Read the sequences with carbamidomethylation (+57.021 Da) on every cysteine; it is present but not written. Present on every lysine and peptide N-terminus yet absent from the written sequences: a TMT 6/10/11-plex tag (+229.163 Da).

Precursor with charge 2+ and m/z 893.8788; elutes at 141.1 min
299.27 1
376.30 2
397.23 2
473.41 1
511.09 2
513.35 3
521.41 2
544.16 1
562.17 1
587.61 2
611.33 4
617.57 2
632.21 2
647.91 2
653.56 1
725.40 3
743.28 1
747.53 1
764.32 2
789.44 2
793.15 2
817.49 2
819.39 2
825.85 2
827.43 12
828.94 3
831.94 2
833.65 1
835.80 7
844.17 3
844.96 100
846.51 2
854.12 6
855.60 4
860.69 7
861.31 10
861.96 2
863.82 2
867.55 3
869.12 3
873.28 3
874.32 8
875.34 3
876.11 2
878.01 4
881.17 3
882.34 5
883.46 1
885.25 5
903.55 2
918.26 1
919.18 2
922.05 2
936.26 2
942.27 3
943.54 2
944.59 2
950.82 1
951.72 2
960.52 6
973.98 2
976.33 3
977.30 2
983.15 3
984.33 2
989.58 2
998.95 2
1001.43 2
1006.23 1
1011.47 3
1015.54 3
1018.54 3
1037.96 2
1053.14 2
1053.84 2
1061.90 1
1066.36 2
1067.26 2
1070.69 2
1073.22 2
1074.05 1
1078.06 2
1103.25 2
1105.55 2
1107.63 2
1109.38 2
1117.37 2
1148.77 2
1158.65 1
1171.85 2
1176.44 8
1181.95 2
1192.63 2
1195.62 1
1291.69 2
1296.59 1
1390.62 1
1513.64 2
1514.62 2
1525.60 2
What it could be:
1) S[Phospho]VDAYDSYWESR (confidence 99%)
Molecular formula: C73[13C]4H109N17[15N]O29P | Calculated mass: 1785.7450 Da | Error: -1.1 ppm | Explained intensity: 39% | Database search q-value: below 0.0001 | Observed mass: 1785.743 Da
Interpreted peaks: b1 (397.23), b3-H3PO4 (513.35), b3 (611.33), y6 or b5-H2O (827.43), p-H3PO4^2+ (844.96), b6 (960.52), y8 (1105.55), y9 (1176.44), b11-H3PO4 (1514.62)

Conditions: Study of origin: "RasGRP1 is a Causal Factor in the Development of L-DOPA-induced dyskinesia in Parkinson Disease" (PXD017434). Sample from Mus musculus. Striatum lysed in RIPA, acetone precipitated, reduced/alkylated, trypsin digested, TMT labelled and pooled; phosphopeptides enriched with Fe-NTA; nanoLC on PepMap C18 (240 min gradient), Orbitrap Fusion SPS-MS3. Experimental condition: material: striatum; treatment: L-DOPA; extract: phosphopeptide enrichment (Fe-NTA). Peptides were produced with trypsin as the protease. Spectra were acquired by CID fragmentation; the instrument was Orbitrap Fusion. Fragment m/z values are accurate only to about 0.5.